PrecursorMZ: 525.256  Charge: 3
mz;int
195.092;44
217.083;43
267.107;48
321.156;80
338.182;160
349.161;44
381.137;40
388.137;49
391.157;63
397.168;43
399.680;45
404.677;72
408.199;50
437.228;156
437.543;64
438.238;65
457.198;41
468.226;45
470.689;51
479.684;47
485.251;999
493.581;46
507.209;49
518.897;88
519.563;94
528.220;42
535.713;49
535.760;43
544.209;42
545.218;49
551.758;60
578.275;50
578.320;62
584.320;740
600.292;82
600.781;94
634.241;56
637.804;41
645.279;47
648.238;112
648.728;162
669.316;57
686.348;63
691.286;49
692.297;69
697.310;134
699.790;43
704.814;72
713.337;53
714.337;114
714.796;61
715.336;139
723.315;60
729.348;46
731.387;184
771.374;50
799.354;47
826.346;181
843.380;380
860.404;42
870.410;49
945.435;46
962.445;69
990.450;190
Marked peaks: y2 +YR at 338.182 | y3 +F at 485.251 | y4 +V at 584.320 | y5 +F at 731.387 | y9^2 at 637.804 | b3 +WLH at 437.228 | b4 +Y at 600.292 | b5 +N at 714.337 | b6 +E at 843.380 | b7 +F at 990.450 | y2-17 at 321.156 | y3-17 at 468.226 | b5-17 at 697.310 | b5-17^2 at 349.161 | b6-17 at 826.346
Putative peptide: WLHYNEFVFYR (99%)
Calculated mass: 1572.7514 Da
Backbone bonds with an ion: 8 of 10
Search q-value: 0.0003
Residues the ladder does not order: W1-L2, Y10-R11

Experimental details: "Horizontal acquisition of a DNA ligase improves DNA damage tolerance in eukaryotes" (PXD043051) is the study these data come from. Organism: Adineta vaga. Conditions of this sample: material: whole animal soluble protein extract. Proteins were proteolysed with trypsin. The instrument in this experiment was timsTOF Pro.